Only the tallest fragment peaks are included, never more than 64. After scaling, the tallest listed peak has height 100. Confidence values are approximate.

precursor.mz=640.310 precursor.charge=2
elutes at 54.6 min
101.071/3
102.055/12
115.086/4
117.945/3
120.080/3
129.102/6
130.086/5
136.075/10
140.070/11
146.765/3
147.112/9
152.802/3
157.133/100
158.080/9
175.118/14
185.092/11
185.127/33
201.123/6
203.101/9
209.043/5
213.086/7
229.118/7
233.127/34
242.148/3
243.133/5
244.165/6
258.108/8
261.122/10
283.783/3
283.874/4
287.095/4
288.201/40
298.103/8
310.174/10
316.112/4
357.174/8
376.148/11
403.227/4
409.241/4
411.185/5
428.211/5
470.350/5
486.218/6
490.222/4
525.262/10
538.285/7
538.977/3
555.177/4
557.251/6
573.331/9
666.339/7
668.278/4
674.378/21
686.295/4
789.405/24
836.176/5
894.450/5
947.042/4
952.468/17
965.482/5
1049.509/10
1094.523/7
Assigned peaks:
| m/z | ion |
|---|---|
| 102.055 | a1+ |
| 136.075 | immonium Y |
| 175.118 | y1+ |
| 203.101 | a2+ |
| 213.086 | b2-H2O+ |
| 288.201 | y2+ |
| 376.148 | int PYD |
| 403.227 | y3+ |
| 525.262 | y9++ |
| 573.331 | y5+ |
| 674.378 | y6+ |
| 789.405 | y7+ |
| 952.468 | y8+ |
| 1049.509 | y9+ |
Sequence: ETPYDTGLDLR
Probability correct: 99%
Modifications: none; Chemical formula: C55H86N14O21; Explained intensity: 32%; Backbone bonds with an ion: 8 of 10; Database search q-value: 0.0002; Protein: Pyruvate carboxylase subunit B (pycB, A0A0K2G978); Precursor neutral mass: 1278.605 Da

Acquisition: The sample was obtained from Nitrospira moscoviensis. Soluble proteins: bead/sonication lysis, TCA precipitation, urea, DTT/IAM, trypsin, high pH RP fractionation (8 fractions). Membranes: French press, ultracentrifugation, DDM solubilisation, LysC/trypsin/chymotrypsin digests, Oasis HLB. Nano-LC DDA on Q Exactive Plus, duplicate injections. The proteins had been digested by trypsin.